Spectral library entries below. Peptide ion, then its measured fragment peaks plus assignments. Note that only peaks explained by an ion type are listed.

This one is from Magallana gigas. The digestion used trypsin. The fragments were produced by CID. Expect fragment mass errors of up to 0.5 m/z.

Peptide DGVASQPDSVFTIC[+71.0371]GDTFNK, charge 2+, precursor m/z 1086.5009
509.23 | 5 <y4>
540.19 | 9 <b6-H2O>
558.16 | 9 <b6>
559.21 | 2 <b6 isotope>
681.30 | 9 <y6>
682.38 | 2 <y6 isotope>
742.29 | 2 <a8>
808.17 | 12 <y14^2+>
855.38 | 58 <y7>
856.37 | 18 <y7 isotope>
863.10 | 9 <y15-H2O^2+>
872.12 | 8 <y15^2+>
915.42 | 6 <y16^2+>
938.45 | 13 <b10-H2O>
951.04 | 12 <y17^2+>
956.41 | 7 <b10>
957.45 | 4 <b10 isotope>
968.50 | 14 <y8>
969.49 | 4 <y8 isotope>
1000.50 | 4 <y18^2+>
1051.49 | 3 <y9-H2O>
1069.38 | 26 <y9>
1070.48 | 8 <y9 isotope>
1103.46 | 3 <b11>
1186.60 | 5 <b12-H2O>
1204.67 | 4 <b12>
1216.55 | 38 <y10>
1217.55 | 16 <y10 isotope>
1299.58 | 16 <b13-H2O>
1315.74 | 5 <y11>
1316.62 | 4 <y11 isotope>
1317.69 | 12 <b13>
1318.66 | 6 <b13 isotope>
1402.70 | 7 <y12>
1403.73 | 3 <y12 isotope>
1473.71 | 3 <b14-H2O>
1491.73 | 4 <b14>
1492.70 | 3 <b14 isotope>
1596.78 | 5 <y14-H2O>
1614.77 | 100 <y14>
1615.75 | 58 <y14 isotope>
1663.71 | 2 <b16>
1725.87 | 2 <y15-NH3>
1742.80 | 2 <y15>
1743.84 | 3 <y15 isotope>
1829.92 | 3 <y16>
1831.04 | 2 <y16 isotope>
Match confidence: high, 90%